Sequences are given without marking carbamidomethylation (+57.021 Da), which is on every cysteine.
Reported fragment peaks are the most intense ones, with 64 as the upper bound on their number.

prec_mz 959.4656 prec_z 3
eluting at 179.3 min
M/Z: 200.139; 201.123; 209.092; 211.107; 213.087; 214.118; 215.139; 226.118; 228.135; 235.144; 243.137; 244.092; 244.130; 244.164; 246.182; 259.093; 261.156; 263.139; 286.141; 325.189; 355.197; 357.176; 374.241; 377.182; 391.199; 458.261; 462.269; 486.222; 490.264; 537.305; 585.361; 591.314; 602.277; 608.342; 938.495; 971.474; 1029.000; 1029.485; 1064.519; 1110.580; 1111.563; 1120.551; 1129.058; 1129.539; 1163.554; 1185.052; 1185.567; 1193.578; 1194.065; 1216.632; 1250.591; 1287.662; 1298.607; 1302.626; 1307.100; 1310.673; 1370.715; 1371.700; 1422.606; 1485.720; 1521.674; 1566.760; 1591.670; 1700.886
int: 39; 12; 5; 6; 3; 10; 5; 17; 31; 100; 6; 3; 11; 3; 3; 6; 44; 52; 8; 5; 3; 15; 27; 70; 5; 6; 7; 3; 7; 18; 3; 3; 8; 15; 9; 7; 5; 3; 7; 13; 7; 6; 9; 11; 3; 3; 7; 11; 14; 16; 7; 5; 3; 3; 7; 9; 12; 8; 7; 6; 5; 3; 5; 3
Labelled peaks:
261.156  y2 +NK
374.241  y3 +L
537.305  y4 +Y
608.342  y5 +A
1370.715  y11
1485.720  y12 +D
971.474  y16^2+
1029.000  y17^2+ +D
1064.519  y18^2+ +A
1129.058  y19^2+ +E
1193.578  y20^2+ +E
263.139  b2 +YV
377.182  b3 +N
490.264  b4 +L
244.130  y2-17
591.314  y5-17
1185.052  y20-17^2+
1298.607  y22-17^2+
602.277  b5-17
235.144  a2
462.269  a4
200.139  internal NL-28
214.118  internal VN
215.139  internal TL
228.135  internal NL
244.092  internal NE
259.093  internal EE
357.176  internal NLE
391.199  internal YLN
486.222  internal NLEE
Ranking:
* YVNLEEADNQTLDSYRNEIAYLNK isolated at M+1 | strong, 90%
Modified residues: none; Calculated mass: 2874.3672 Da; Matched intensity: 70%; Bond coverage: 13 of 23; Source protein: Dual specificity protein kinase TTK (TTK, P33981); Precursor neutral mass: 2875.375 Da (M+1 peak)

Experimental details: Species: Homo sapiens. Recorded for this sample: material: cell line; strain: HEYA8. The proteins underwent trypsin digestion. Precursors were fragmented using HCD.